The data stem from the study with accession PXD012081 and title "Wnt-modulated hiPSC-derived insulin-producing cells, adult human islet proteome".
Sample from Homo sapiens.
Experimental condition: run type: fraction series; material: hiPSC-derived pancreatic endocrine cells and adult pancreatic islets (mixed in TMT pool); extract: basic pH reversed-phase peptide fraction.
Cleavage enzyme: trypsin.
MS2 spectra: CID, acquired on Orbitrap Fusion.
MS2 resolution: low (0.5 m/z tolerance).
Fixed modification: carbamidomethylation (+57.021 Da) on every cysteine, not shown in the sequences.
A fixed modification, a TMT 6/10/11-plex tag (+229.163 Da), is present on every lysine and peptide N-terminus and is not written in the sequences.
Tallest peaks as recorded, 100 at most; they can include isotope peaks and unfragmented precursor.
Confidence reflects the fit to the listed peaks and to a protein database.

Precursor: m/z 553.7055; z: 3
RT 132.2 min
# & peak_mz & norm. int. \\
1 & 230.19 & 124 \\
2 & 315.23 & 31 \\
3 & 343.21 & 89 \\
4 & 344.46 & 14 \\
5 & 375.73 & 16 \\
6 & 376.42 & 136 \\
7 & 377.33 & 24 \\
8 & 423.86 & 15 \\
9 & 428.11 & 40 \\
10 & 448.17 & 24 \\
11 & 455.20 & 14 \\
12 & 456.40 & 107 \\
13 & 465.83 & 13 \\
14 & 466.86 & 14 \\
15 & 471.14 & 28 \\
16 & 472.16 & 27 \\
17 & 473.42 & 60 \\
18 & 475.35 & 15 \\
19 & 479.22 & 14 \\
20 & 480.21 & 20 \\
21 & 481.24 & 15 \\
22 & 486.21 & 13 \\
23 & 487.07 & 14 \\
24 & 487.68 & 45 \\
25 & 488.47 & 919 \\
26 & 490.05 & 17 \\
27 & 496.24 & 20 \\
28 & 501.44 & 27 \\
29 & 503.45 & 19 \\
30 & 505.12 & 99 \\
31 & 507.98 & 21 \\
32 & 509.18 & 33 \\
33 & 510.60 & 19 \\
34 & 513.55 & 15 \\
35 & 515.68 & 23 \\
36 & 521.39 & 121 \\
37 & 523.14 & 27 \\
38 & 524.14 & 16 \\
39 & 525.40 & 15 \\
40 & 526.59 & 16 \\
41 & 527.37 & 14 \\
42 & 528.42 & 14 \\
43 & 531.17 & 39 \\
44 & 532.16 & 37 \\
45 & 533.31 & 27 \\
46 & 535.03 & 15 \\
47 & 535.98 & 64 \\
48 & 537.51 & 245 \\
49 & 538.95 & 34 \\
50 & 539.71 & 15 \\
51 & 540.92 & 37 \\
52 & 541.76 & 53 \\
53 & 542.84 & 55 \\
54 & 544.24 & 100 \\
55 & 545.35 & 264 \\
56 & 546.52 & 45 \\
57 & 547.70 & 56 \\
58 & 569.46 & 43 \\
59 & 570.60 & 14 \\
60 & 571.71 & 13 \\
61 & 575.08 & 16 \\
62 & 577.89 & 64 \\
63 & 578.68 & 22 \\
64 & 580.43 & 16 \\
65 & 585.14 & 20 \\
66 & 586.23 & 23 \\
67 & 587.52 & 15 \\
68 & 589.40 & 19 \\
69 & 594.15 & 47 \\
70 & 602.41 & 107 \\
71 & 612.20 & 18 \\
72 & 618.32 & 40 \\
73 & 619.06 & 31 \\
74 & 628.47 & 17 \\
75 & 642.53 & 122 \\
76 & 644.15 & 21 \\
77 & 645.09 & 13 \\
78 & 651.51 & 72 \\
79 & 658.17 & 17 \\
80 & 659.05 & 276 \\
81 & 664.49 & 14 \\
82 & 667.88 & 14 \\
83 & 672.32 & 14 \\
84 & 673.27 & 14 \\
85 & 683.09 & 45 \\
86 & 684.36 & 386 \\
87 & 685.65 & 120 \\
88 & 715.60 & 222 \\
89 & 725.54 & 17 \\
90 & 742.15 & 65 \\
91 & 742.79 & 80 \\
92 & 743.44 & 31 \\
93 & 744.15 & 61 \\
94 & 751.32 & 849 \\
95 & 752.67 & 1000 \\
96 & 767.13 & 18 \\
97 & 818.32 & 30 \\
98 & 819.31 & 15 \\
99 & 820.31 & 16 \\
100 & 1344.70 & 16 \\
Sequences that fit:
1) IILDKLEK | 0.80
2) LLLDKIEK | 0.20
The I/L forms fit the peaks equally well.
Interpreted peaks under the best match: 315.23 = a1, 343.21 = b1, 376.42 = y1, 377.33 = y1 isotope, 456.40 = b2, 488.47 = y4^2+, 505.12 = y2, 521.39 = b5^2+, 569.46 = b3, 570.60 = b3 isotope, 577.89 = b6^2+, 602.41 = y6^2+, 618.32 = y3, 642.53 = b7^2+, 659.05 = y7^2+, 684.36 = b4